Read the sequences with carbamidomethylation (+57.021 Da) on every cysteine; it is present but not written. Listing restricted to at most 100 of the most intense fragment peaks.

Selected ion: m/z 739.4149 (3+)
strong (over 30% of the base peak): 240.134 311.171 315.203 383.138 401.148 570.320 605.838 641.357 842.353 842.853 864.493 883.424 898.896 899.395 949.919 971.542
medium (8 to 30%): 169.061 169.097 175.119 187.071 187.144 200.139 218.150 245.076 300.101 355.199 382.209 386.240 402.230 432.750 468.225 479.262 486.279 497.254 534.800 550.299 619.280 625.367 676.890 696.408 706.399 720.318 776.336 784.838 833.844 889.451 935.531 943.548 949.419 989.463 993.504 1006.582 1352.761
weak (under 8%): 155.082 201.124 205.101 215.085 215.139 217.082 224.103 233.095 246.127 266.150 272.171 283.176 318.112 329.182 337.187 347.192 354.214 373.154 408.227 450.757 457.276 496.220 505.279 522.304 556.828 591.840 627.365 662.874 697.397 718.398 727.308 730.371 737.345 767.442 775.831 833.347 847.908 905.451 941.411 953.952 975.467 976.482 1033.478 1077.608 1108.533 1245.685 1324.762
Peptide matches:
* PGVGRPAAPPAPAAAAPAAPAAAPAK: 99%
Mods: none; Calculated monoisotopic mass: 2215.2226 Da; Share of listed intensity explained: 42%; Backbone bonds with an ion: 18 of 25; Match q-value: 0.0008; Protein match: Uncharacterized protein (Esi_0031_0075, D8LKW1); Position in protein: 134-159; Protein's organism: Ectocarpus siliculosus; Neutral mass: 2215.223 Da; Cleavage: one end was not made by the enzyme
Fragment ions: [(155.082, "b2"), (200.139, "y2-18"), (201.124, "y2-17"), (218.150, "y2"), (240.134, "PAA internal"), (266.150, "APP internal"), (283.176, "a4"), (311.171, "b4"), (315.203, "y3"), (337.187, "PAAP internal"), (382.209, "PAAAA internal"), (386.240, "y4"), (402.230, "b9(2+)"), (408.227, "PAPAA internal"), (432.750, "y10(2+)"), (450.757, "b10(2+)"), (457.276, "y5"), (479.262, "PAPAAA internal"), (486.279, "b11(2+)"), (505.279, "PAAPPA internal"), (534.800, "b12(2+)"), (570.320, "b13(2+)"), (605.838, "b14(2+)"), (625.367, "y7"), (641.357, "b15(2+)"), (696.408, "y8"), (706.399, "b8"), (767.442, "y9"), (864.493, "y10"), (935.531, "y11"), (943.548, "a11"), (971.542, "b11"), (1077.608, "y13"), (1245.685, "y15")]

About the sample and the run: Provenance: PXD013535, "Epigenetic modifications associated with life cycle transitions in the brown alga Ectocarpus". In terms of species, the sample is from Ectocarpus siliculosus. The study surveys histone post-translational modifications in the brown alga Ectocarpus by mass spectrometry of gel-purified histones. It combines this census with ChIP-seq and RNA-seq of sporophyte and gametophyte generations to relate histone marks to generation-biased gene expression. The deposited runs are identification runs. Sample conditions: strain: Ec32; material: histones from isolated nuclei; extract: acid-extracted histones, SDS-PAGE gel band, protease digest. The peptides come from proteins digested with trypsin. Instrument: Q Exactive HF-X, HCD.